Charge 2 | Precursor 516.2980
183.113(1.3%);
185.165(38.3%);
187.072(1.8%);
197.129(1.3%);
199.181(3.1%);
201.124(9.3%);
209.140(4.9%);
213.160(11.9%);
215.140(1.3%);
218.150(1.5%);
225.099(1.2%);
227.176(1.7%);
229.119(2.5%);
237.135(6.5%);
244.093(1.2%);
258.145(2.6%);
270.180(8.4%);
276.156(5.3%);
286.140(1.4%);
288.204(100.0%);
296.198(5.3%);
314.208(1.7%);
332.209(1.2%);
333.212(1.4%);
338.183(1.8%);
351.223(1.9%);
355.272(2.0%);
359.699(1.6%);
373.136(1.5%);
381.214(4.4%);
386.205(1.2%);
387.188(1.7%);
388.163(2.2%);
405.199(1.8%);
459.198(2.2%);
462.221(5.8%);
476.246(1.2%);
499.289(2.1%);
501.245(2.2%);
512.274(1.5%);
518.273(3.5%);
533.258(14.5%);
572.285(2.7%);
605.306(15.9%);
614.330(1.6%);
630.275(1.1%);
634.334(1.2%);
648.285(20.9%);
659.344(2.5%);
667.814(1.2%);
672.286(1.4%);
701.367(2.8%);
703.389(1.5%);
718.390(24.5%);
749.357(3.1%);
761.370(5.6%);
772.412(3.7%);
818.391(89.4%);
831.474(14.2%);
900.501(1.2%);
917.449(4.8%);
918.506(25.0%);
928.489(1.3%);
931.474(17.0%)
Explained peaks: 218.15 -> y2; 381.21 -> y3; 518.27 -> y4; 605.31 -> y5; 718.39 -> y6; 359.70 -> y6++; 831.47 -> y7; 918.51 -> y8; 201.12 -> b2; 314.21 -> b3; 501.25 -> y4-NH3; 701.37 -> y6-NH3; 900.50 -> y8-H2O; 183.11 -> b2-H2O; 296.20 -> b3-H2O; 338.18 -> internal LSH; 388.16 -> internal SHY; 459.20 -> internal SHYA
Plausible peptides: {"LSILSHYAK": 0.99}
Calculated monoisotopic mass: 1030.5811 Da | Precursor error: +0.3 ppm | Cleavages seen: 7 of 8 | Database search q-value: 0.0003 | From protein: DNA-directed RNA polymerase III subunit RPC1 (RPO31, P04051) | Residues: 483-491 | Species: Saccharomyces cerevisiae | Neutral mass: 1030.581 Da

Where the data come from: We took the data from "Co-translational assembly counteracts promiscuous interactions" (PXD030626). The sample was taken from Saccharomyces cerevisiae. Digestion: trypsin. Spectra from Orbitrap Fusion Lumos. Charge deconvolution was applied to those fragments whose charge was readable.